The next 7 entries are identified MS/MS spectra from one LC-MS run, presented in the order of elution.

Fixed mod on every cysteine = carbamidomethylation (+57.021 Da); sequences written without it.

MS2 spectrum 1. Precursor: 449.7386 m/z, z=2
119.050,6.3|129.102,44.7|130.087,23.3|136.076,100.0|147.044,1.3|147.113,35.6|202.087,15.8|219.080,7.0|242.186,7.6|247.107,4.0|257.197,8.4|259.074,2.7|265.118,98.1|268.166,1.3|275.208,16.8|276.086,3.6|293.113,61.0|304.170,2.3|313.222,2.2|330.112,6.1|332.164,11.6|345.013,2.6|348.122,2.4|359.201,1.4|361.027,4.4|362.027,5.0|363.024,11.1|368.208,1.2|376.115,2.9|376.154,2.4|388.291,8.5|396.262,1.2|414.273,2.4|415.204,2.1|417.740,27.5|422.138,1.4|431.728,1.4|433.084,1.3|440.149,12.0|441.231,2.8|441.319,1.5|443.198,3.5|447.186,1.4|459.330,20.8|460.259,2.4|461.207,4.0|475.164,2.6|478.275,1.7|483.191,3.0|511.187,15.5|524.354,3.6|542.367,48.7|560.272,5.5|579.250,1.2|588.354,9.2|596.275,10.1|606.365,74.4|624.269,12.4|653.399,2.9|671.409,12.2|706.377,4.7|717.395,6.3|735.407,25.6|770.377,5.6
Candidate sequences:
  YEM[Oxidation]ALKK | 0.99
Protein match: Glycolipid transfer protein (GLTP, Q9NZD2)
Protein positions: 132-138
Assignments: y1 147.11; y2 275.21; y3 388.29; y4 459.33; y5 606.37; y6 735.41; y6++ 368.21; b2 293.11; b3 440.15; b4 511.19; b5 624.27; y1-H2O 129.10; y1-NH3 130.09; y2-H2O 257.20; y4-H2O 441.32; y5-CH4SO 542.37; y6-CH4SO 671.41; y6-H2O 717.40; y6-H2O++ 359.20; b3-CH4SO 376.15; b3-H2O 422.14; b4-CH4SO 447.19; b5-CH4SO 560.27; a2 265.12; a4 483.19; a5 596.28; precursor-CH4SO++ 417.74; int. M[Oxidation]A 219.08; int. LK 242.19; int. ALK 313.22; int. EM[Oxidation]A-H2O 330.11; int. M[Oxidation]AL 332.16; int. EM[Oxidation]A 348.12; int. M[Oxidation]ALK 460.26; int. EM[Oxidation]AL 461.21; Y immonium 136.08

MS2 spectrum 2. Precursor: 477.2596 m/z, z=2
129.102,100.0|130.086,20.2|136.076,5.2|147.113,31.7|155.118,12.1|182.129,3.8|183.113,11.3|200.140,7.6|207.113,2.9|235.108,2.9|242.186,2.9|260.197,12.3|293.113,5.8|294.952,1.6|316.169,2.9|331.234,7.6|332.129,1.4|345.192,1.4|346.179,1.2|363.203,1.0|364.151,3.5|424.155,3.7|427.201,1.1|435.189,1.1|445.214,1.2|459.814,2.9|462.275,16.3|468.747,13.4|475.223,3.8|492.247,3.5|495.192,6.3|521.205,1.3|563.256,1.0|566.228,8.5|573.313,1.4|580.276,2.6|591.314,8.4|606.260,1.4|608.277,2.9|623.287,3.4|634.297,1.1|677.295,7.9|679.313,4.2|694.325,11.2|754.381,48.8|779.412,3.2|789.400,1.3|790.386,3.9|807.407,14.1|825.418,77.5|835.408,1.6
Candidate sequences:
  KAYEMALK | 0.99
Protein match: Glycolipid transfer protein (GLTP, Q9NZD2)
Protein positions: 130-137
Assignments: y1 147.11; y2 260.20; y3 331.23; y4 462.28; y5 591.31; y6 754.38; y7 825.42; b2 200.14; b3 363.20; b4 492.25; b5 623.29; b6 694.33; b7 807.41; y1-H2O 129.10; y1-NH3 130.09; y2-H2O 242.19; y5-H2O 573.31; b2-H2O 182.13; b2-NH3 183.11; b3-H2O 345.19; b3-NH3 346.18; b4-NH3 475.22; b5-NH3 606.26; b6-NH3 677.30; b7-H2O 789.40; b7-NH3 790.39; a7 779.41; precursor-NH3++ 468.75; int. AY-CO 207.11; int. AY 235.11; int. YE 293.11; int. MAL 316.17; int. EMA 332.13; int. AYE 364.15; int. YEM 424.16; int. EMAL 445.21; int. AYEM 495.19; Y immonium 136.08

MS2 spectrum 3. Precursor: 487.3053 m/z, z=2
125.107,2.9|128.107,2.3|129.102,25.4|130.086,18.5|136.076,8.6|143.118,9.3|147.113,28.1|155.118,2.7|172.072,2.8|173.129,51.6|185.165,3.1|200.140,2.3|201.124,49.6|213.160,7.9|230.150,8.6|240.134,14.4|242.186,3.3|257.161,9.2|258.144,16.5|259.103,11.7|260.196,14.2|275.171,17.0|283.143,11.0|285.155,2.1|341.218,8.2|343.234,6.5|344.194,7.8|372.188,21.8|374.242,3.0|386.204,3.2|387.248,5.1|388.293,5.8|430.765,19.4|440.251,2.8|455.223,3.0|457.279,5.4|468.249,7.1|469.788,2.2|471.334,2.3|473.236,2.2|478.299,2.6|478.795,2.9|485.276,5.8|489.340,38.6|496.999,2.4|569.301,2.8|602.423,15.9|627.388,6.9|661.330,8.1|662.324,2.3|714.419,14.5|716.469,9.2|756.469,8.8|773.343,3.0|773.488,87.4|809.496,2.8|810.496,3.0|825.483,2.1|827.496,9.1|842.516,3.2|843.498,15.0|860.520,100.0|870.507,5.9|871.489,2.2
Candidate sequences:
  ISGNITKIK | 0.99
Protein match: Glycolipid transfer protein (GLTP, Q9NZD2)
Protein positions: 49-57
Assignments: y1 147.11; y2 260.20; y3 388.29; y4 489.34; y5 602.42; y6 716.47; y7 773.49; y7++ 387.25; y8 860.52; y8++ 430.77; b2 201.12; b3 258.14; b4 372.19; b5 485.28; b7 714.42; b8 827.50; y1-H2O 129.10; y1-NH3 130.09; y2-H2O 242.19; y4-H2O 471.33; y7-NH3 756.47; y8-H2O 842.52; y8-NH3 843.50; b3-H2O 240.13; b5-NH3 468.25; b6-NH3 569.30; b8-H2O 809.50; a2 173.13; a3 230.15; a4 344.19; a5 457.28; precursor-H2O++ 478.30; precursor-NH3++ 478.80; int. GN 172.07; int. SGN 259.10; int. GNI 285.16; int. ITK 343.23; int. GNIT 386.20

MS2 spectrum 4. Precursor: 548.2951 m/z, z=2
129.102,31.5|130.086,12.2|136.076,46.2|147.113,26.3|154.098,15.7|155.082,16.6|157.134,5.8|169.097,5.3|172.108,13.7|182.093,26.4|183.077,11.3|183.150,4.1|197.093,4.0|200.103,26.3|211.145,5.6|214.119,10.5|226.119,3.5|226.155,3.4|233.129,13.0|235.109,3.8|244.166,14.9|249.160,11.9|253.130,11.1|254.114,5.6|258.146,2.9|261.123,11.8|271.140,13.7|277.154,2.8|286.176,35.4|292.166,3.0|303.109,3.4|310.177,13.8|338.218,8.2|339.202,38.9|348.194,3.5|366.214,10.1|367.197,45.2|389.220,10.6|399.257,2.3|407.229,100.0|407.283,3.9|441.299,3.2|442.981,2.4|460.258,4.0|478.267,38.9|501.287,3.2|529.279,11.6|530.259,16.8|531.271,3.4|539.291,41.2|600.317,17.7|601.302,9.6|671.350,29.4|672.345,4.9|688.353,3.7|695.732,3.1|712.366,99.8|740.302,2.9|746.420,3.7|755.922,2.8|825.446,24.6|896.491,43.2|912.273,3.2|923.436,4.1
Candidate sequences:
  QAALYAAPYK | 0.99
Protein match: Glycolipid transfer protein (GLTP, Q9NZD2)
Protein positions: 149-158
Assignments: y1 147.11; y2 310.18; y3 407.23; y4 478.27; y6 712.37; y7 825.45; y8 896.49; b2 200.10; b3 271.14; y1-H2O 129.10; y1-NH3 130.09; y2-H2O 292.17; y3-H2O 389.22; y4-H2O 460.26; b2-H2O 182.09; b2-NH3 183.08; b3-H2O 253.13; b3-NH3 254.11; b4-H2O 366.21; b4-NH3 367.20; b5-H2O 529.28; b5-NH3 530.26; b6-H2O 600.32; b6-NH3 601.30; b7-H2O 671.35; a2 172.11; precursor-H2O++ 539.29; int. AP 169.10; int. PY-CO 233.13; int. YA 235.11; int. LY-CO 249.16; int. PY 261.12; int. LY 277.15; int. ALY 348.19; Y immonium 136.08

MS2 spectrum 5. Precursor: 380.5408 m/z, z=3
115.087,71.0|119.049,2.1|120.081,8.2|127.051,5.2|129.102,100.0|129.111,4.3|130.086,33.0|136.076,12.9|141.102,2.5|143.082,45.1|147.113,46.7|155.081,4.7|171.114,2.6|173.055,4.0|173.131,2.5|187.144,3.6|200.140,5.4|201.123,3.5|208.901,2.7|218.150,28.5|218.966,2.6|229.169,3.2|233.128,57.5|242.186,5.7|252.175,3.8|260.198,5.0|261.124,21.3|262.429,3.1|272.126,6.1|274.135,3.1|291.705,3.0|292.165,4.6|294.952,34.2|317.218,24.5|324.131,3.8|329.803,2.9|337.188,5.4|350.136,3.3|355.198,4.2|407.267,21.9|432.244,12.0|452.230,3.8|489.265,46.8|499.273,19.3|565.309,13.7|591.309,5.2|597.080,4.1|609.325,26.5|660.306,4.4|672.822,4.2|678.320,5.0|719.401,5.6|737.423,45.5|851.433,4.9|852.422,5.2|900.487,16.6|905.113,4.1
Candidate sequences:
  AAPYKSDFLK | 0.99
Protein match: Glycolipid transfer protein (GLTP, Q9NZD2)
Protein positions: 154-163
Assignments: y1 147.11; y2 260.20; y3 407.27; y5 609.33; y6 737.42; y7 900.49; y8++ 499.27; b2 143.08; y1-H2O 129.10; y1-NH3 130.09; y2-H2O 242.19; a2 115.09; int. PY-CO 233.13; int. PY 261.12; int. YK 292.17; int. SDF 350.14; F immonium 120.08; Y immonium 136.08

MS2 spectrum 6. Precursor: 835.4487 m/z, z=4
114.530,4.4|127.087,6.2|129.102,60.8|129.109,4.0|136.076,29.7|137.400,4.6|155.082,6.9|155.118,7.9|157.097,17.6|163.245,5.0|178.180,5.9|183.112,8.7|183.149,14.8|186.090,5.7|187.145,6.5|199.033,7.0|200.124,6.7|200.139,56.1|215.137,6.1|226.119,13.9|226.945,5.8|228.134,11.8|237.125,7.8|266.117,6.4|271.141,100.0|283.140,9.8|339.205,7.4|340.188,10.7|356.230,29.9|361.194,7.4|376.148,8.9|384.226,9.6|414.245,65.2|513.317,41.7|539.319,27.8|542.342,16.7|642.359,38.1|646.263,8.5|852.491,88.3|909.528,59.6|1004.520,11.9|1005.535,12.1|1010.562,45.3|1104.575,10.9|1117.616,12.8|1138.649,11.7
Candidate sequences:
  KGVNIGGAGSYIYEKPLAEGPQVTGPIEVPAAR | 0.90
Protein match: Cysteine-rich protein 2 (CRIP2, P52943)
Protein positions: 65-97
Assignments: y4 414.25; y5 513.32; y6 642.36; y8 852.49; y9 909.53; y10 1010.56; b4++ 200.12; b11 1004.52; b12 1117.62; int. GP-CO 127.09; int. GV-CO 129.10; int. GP 155.08; int. GV 157.10; int. GGA 186.09; int. NI-CO 200.14; int. PQ 226.12; int. NI 228.13; int. GVN 271.14; int. GPQ 283.14; int. VPAA 339.21; int. PIE 340.19; int. GVNI 384.23; Y immonium 136.08

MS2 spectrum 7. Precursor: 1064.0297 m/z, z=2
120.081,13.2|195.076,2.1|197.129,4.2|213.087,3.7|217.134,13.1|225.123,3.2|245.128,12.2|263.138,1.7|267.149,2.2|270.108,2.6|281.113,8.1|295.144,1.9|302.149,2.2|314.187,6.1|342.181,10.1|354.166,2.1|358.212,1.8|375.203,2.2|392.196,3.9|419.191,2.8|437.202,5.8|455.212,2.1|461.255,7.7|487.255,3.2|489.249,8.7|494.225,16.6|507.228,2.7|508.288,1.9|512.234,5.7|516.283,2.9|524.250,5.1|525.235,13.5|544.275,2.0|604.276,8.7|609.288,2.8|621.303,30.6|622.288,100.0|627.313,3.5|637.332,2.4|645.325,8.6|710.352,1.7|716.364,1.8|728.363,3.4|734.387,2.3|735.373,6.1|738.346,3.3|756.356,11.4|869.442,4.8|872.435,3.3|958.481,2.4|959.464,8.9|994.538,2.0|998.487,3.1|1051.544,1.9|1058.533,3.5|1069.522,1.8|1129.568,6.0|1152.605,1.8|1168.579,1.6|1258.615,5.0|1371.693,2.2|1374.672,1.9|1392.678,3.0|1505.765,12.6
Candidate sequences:
  [Gln->pyro-Glu]-QIETGPFLEAVSHLPPFFD | 0.99
Protein match: Glycolipid transfer protein (GLTP, Q9NZD2)
Protein positions: 17-35
Assignments: y2 281.11; y4 525.24; y5 622.29; y6 735.37; y7 872.44; y8 959.46; y9 1058.53; y10 1129.57; y11 1258.62; y12 1371.69; b2 225.12; b3 354.17; b4 455.21; b5 512.23; b6 609.29; b7 756.36; b8 869.44; b9 998.49; b10 1069.52; b11 1168.58; b13 1392.68; b14 1505.77; y4-H2O 507.23; y5-H2O 604.28; b4-H2O 437.20; b5-H2O 494.23; b7-H2O 738.35; b13-H2O 1374.67; a2 197.13; a7 728.36; int. PF-CO 217.13; int. PF 245.13; int. FF-CO 267.15; int. FF 295.14; int. GPF 302.15; int. PPF 342.18; int. PFL 358.21; int. PFF 392.20; int. PFLE 487.26; int. PPFF 489.25; F immonium 120.08

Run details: Material from Homo sapiens was analysed. Fragmentation method: HCD.